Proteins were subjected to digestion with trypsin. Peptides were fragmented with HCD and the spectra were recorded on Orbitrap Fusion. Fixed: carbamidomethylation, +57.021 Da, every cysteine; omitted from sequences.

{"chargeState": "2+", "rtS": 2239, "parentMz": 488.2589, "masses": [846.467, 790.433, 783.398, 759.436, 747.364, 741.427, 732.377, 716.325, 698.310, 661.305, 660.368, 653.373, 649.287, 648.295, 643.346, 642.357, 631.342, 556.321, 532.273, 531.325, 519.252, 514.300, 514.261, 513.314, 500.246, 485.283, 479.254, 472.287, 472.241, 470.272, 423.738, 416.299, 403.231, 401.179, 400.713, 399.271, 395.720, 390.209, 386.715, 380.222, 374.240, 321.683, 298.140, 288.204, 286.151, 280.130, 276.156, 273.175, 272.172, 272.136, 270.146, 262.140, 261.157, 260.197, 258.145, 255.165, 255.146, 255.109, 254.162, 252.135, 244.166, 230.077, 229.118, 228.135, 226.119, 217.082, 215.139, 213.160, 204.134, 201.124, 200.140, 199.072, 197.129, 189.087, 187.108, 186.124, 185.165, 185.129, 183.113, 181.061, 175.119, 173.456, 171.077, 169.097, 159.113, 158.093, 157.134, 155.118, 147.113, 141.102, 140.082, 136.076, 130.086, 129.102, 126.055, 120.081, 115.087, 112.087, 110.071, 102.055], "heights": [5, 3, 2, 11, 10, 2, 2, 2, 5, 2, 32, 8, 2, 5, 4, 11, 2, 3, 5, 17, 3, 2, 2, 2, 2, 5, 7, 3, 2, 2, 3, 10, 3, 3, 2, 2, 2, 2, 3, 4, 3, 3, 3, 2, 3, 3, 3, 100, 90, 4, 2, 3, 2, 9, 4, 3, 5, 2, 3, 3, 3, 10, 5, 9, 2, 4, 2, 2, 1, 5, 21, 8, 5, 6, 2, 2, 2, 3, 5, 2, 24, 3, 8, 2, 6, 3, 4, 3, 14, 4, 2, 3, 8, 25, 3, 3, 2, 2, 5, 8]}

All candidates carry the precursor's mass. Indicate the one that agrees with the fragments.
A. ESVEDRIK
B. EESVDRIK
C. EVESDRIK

Option A: ESVEDRIK. Matched b and y ion counts: 11 for A, 7 for B and 8 for C.

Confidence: confident
Assignments: 147.113 y1, 260.197 y2, 416.299 y3, 531.325 y4, 660.368 y5, 759.436 y6, 380.222 y6²⁺, 846.467 y7, 423.738 y7²⁺, 217.082 b2, 716.325 b6, 129.102 y1-H2O, 130.086 y1-NH3, 399.271 y3-NH3, 513.314 y4-H2O, 514.300 y4-NH3, 642.357 y5-H2O, 643.346 y5-NH3, 321.683 y5-H2O²⁺, 741.427 y6-H2O, 199.072 b2-H2O, 298.140 b3-H2O, 698.310 b6-H2O, 102.055 a1, 189.087 a2, 479.254 prec-H2O²⁺, 401.179 internal EDR, 500.246 internal VEDR, 514.261 internal EDRI, 112.087 imm R-NH3